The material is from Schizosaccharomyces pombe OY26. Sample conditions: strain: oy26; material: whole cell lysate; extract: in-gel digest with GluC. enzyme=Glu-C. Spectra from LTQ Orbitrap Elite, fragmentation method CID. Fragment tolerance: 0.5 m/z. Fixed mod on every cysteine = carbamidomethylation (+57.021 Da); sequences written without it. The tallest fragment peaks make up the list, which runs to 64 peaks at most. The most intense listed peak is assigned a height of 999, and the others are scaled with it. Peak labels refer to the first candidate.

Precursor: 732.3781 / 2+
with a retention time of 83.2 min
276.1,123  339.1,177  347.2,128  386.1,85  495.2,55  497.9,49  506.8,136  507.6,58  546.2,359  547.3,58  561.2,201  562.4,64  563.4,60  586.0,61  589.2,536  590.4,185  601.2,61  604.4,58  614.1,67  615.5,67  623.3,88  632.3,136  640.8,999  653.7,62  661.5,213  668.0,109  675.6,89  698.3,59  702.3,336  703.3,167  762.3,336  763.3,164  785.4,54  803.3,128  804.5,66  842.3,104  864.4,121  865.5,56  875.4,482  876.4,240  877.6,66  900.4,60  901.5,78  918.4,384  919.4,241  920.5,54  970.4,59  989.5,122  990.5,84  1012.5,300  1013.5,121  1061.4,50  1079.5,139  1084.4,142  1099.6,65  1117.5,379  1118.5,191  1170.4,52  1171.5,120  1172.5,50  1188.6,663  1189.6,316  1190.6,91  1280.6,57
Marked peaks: 276.1 (y2 +KE) | 347.2 (y3 +A) | 546.2 (y5 +AQ) | 762.3 (y7 +TD) | 875.4 (y8 +L) | 1012.5 (y9 +H) | 506.8 (y9 2+) | 339.1 (b3 +(pyro)-QLN) | 589.2 (b5 +LH) | 702.3 (b6 +L) | 803.3 (b7 +T) | 918.4 (b8 +D) | 989.5 (b9 +A) | 495.2 (b9 2+) | 1117.5 (b10 +Q) | 1188.6 (b11 +A) | 668.0 (y12-H2O 2+) | 785.4 (b7-H2O) | 900.4 (b8-H2O) | 901.5 (b8-NH3) | 1099.6 (b10-H2O) | 1170.4 (b11-H2O) | 1171.5 (b11-NH3) | 561.2 (a5) | 547.3 (y5 13C) | 590.4 (b5 13C) | 703.3 (b6 13C) | 763.3 (y7 13C) | 804.5 (b7 13C) | 876.4 (y8 13C) | 919.4 (b8 13C) | 990.5 (b9 13C) | 1013.5 (y9 13C) | 1118.5 (b10 13C) | 1172.5 (b11-NH3 13C) | 1189.6 (b11 13C)
Match: (pyro)-QLNLHLTDAQAKE, probability 0.99
Molecular formula: C63H102N18O22 | Precursor mass error: +0.0 ppm | Matched intensity: 69% | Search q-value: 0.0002 | Protein: Homocitrate synthase, mitochondrial (lys4, Q9Y823) | Species: Schizosaccharomyces pombe | Precursor neutral mass: 1462.742 Da | Stretches of unproven order: Q1-N3, K12-E13